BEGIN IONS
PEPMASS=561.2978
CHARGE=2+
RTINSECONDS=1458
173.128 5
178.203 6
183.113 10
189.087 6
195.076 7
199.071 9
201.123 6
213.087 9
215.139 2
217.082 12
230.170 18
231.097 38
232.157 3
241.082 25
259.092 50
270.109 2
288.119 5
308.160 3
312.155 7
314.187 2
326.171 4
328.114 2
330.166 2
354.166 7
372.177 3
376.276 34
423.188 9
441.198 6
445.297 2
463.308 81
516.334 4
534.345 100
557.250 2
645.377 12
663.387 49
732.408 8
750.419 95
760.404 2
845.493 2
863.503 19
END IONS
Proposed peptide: EELSEASK[+229.1629]
ID confidence: very high
Also possible: none close
PTMs: a TMT 6/10/11-plex tag on K8
Formula: C44[13C]4H81N10[15N]O19
Share of listed intensity explained: 93%
Backbone bonds with an ion: 6 of 7
Protein's organism: Mus musculus
Measured neutral mass: 1120.581 Da
Assigned peaks:
534.35,y3
750.42,y5
463.31,y2
259.09,b2
663.39,y4
231.10,a2
376.28,y1
241.08,b2-18
863.50,y6
230.17,cleaved tag
217.08,int SE
645.38,y4-18
183.11,int LS-18
199.07,int SE-18
732.41,y5-18
354.17,b3-18
312.16,int ELS-18
189.09,int SE-28
201.12,int LS
441.20,b4-18
288.12,int SEA
173.13,int LS-28
516.33,y3-18
372.18,b3
845.49,y6-18
445.30,y2-18
330.17,int ELS
270.11,int SEA-18

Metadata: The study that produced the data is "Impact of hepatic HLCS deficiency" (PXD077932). organism=Mus musculus. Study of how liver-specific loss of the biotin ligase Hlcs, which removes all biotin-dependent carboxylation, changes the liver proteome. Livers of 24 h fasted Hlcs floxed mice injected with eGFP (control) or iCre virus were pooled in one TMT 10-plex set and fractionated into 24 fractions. Experimental condition: run type: fraction series; material: liver; genotype: Hlcs floxed; time: 24 h fasted; tmt mix: eGFP-injected control and iCre-injected Hlcs liver knockout; fraction: 23. Digestion of the proteins employed trypsin. Setup: Orbitrap Fusion Lumos, HCD.